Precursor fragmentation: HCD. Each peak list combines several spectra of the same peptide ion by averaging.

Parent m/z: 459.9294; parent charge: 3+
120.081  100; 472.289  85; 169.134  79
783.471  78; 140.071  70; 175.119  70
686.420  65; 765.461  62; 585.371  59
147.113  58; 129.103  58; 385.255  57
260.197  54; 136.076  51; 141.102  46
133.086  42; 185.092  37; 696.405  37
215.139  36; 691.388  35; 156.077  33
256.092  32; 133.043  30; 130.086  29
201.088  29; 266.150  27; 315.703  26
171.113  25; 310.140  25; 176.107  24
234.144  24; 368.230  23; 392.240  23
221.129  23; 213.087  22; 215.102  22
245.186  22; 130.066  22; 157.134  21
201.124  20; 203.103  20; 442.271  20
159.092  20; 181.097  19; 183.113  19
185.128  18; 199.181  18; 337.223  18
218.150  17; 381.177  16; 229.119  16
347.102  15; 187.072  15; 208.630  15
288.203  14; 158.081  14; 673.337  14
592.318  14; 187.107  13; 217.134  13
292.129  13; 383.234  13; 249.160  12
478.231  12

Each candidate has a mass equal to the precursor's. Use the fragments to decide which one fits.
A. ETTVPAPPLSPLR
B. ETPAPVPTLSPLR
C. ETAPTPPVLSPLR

The answer is B. b and y ions with a match: 5 for A, 8 for B and 5 for C.

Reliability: 99%
What each peak is: 175.119 y1; 203.103 a2; 213.087 b2-H2O; 266.150 PAP internal; 288.203 y2; 310.140 b3-H2O; 368.230 y3-NH3; 381.177 b4-H2O; 383.234 y7-H2O 2+; 385.255 y3; 392.240 y7 2+; 472.289 y4; 478.231 b5-H2O; 585.371 y5; 686.420 y6; 765.461 y7-H2O; 783.471 y7